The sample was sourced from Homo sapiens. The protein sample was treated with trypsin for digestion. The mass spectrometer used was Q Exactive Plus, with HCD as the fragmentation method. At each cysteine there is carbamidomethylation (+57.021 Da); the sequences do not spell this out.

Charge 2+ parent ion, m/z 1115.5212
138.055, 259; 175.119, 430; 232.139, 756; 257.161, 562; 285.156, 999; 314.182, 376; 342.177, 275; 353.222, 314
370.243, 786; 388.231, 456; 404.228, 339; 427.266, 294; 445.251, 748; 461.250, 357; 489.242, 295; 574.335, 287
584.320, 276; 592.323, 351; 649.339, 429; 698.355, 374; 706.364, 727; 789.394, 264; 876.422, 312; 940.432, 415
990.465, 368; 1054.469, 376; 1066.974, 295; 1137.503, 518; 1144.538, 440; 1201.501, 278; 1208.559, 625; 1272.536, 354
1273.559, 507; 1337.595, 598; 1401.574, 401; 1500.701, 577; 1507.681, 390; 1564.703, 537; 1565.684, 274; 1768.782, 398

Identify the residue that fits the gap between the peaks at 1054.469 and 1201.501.
Between the peaks lies a gap of 147.032, matching methionine (M) with oxidation, for which the residue mass is 147.035.

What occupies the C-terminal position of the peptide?
Arginine (R).

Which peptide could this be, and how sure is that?
1. IGGGIGFGGLEAM(ox)NSM(ox)GGFGGVGR - 99%

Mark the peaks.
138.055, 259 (n/a); 175.119, 430 (y1); 232.139, 756 (y2); 257.161, 562 (a4); 285.156, 999 (b4); 314.182, 376 (y3-NH3); 342.177, 275 (n/a); 353.222, 314 (n/a)
370.243, 786 (n/a); 388.231, 456 (y4); 404.228, 339 (n/a); 427.266, 294 (n/a); 445.251, 748 (y5); 461.250, 357 (n/a); 489.242, 295 (n/a); 574.335, 287 (n/a)
584.320, 276 (b7-H2O); 592.323, 351 (y6); 649.339, 429 (y7); 698.355, 374 (b9-H2O); 706.364, 727 (y8); 789.394, 264 (y9-CH4SO); 876.422, 312 (n/a); 940.432, 415 (y10)
990.465, 368 (n/a); 1054.469, 376 (y11); 1066.974, 295 (n/a); 1137.503, 518 (y12-CH4SO); 1144.538, 440 (n/a); 1201.501, 278 (y12); 1208.559, 625 (n/a); 1272.536, 354 (y13)
1273.559, 507 (n/a); 1337.595, 598 (y14-CH4SO); 1401.574, 401 (y14); 1500.701, 577 (n/a); 1507.681, 390 (b16-NH3); 1564.703, 537 (b17-NH3); 1565.684, 274 (n/a); 1768.782, 398 (b19-NH3)

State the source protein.
Myelin expression factor 2 (MYEF2, Q9P2K5), residues 377 to 400.